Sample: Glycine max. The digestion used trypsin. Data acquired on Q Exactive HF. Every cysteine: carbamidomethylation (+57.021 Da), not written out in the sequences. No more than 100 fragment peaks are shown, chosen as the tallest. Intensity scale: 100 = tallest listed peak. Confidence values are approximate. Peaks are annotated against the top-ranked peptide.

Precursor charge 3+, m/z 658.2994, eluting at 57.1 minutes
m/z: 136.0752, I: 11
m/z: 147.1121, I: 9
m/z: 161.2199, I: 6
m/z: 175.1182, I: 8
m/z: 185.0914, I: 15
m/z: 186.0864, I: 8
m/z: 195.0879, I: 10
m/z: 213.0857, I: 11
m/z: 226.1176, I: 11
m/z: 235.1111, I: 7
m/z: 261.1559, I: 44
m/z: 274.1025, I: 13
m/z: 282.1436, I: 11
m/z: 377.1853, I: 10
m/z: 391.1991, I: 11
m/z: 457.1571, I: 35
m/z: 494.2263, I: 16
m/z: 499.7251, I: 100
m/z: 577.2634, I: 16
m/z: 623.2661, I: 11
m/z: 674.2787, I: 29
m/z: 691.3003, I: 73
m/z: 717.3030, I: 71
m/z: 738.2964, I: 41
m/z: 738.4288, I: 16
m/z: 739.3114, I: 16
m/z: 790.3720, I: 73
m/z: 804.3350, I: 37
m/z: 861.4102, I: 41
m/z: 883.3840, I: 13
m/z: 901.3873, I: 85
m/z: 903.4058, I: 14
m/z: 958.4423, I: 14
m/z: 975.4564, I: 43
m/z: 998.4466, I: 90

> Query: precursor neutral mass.
With 1.00728 as the proton mass, (m/z − 1.00728) × 3 = 1971.876 Da.

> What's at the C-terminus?
K = lysine.

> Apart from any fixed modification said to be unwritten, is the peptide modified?
No, nothing to report.

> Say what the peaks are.
147.1121 (y1), 261.1559 (y2), 717.3030 (y6), 804.3350 (y7), 901.3873 (y8), 998.4466 (y9), 499.7251 (y9++), 391.1991 (b3), 577.2634 (b5), 691.3003 (b6), 790.3720 (b7), 861.4102 (b8), 975.4564 (b9), 883.3840 (y8-H2O), 674.2787 (b6-NH3), 958.4423 (b9-NH3), 185.0914 (PS internal), 186.0864 (AN internal), 213.0857 (PD internal), 282.1436 (PPS internal), 457.1571 (PDED internal), 494.2263 (PPSPD internal), 623.2661 (PPSPDE internal)

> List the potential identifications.
KFDGENVANPPSPDEDNK
Estimated probability: 99%

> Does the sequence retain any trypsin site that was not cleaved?
The count is 1, after K1.